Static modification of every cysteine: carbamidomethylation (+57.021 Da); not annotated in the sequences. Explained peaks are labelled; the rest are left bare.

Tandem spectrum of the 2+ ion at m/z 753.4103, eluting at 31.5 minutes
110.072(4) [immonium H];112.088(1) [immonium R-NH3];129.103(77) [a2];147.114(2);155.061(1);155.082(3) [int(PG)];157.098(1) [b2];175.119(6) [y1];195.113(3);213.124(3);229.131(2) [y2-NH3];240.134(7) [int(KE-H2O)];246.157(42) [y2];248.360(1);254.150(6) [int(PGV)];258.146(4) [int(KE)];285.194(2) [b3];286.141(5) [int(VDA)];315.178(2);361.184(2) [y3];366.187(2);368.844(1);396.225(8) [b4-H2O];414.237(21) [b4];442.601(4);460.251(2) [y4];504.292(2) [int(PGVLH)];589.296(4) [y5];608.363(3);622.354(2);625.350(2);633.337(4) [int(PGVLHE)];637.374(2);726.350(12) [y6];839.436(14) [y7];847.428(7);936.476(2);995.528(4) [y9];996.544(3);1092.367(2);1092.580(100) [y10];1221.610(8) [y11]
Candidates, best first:
#1 GVKEPGVLHEVDAR: 0.99
PTMs: none
Formula: C65H108N20O21
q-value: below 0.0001
Order not shown by the fragments: G1-V2, G6-V7

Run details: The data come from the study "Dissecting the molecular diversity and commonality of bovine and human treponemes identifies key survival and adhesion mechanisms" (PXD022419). Recorded for this sample: material: cell pellet. Digestion: trypsin. The instrument was Q Exactive.